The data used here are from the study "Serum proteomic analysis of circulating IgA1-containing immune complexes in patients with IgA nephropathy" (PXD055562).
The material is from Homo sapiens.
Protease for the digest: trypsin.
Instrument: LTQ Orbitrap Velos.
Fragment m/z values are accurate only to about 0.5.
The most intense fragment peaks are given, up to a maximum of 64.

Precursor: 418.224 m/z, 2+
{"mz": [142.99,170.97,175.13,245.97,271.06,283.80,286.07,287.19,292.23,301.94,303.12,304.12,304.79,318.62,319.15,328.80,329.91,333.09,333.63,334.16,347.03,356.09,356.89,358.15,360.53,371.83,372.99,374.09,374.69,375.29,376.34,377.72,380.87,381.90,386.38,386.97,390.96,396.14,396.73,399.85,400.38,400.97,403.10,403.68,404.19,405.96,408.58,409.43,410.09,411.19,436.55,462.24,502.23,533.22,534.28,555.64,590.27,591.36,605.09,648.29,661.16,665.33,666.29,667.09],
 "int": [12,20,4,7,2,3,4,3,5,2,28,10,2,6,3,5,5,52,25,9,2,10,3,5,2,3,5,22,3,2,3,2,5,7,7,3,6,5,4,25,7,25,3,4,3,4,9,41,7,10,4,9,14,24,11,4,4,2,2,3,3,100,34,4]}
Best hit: AVYQAGAR 0.99
Calculated monoisotopic mass: 834.4348 Da | Share of listed intensity explained: 59% | Source protein: Apolipoprotein E (APOE, P02649) | Protein positions: 178-185 | Species: Homo sapiens | Precursor neutral mass: 834.433 Da | Termini: one end was not made by the enzyme
Identified fragments: a2 at 142.99, b2 at 170.97, y1 at 175.13, y3-NH3 at 286.07, y3 at 303.12, y6++ at 333.09, b3 at 334.16, y4 at 374.09, prec-H2O++ at 409.43, b4 at 462.24, y5 at 502.23, b5 at 533.22, b5 13C at 534.28, b6 at 590.27, b6 13C at 591.36, y6-NH3 at 648.29, y6 at 665.33, y6 13C at 666.29